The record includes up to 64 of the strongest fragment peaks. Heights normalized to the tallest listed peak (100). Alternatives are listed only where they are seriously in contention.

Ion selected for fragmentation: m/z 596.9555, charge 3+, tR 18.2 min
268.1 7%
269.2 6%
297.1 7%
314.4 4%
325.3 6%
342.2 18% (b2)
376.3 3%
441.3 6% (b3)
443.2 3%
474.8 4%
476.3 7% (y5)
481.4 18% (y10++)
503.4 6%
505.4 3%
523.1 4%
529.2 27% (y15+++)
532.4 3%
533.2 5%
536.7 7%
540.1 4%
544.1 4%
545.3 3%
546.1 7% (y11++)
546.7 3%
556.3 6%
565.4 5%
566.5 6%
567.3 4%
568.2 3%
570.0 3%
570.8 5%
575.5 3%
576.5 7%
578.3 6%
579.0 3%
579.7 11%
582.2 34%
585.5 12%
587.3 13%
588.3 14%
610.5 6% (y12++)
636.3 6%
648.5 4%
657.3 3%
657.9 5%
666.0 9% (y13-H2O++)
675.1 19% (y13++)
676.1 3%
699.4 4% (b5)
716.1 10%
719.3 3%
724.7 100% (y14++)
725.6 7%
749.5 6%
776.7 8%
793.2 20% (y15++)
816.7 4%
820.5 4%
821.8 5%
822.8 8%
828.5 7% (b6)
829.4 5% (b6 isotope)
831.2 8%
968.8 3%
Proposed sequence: (+57.02)-FHVEEEGKGKDASGNK, medium, 75%; FH(+57.02)VEEEGKGKDASGNK, very low, 10%
Localization is not certain.
Species: Mus musculus
Observed mass: 1787.845 Da

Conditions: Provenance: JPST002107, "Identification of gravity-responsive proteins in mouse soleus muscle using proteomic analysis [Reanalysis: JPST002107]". The sample is from Mus musculus. Sample details: strain: C57BL/6J; material: soleus muscle; treatment: hypergravity. Proteins were subjected to digestion with trypsin. Acquisition instrument: LTQ Orbitrap Elite. Expect fragment mass errors of up to 0.5 m/z.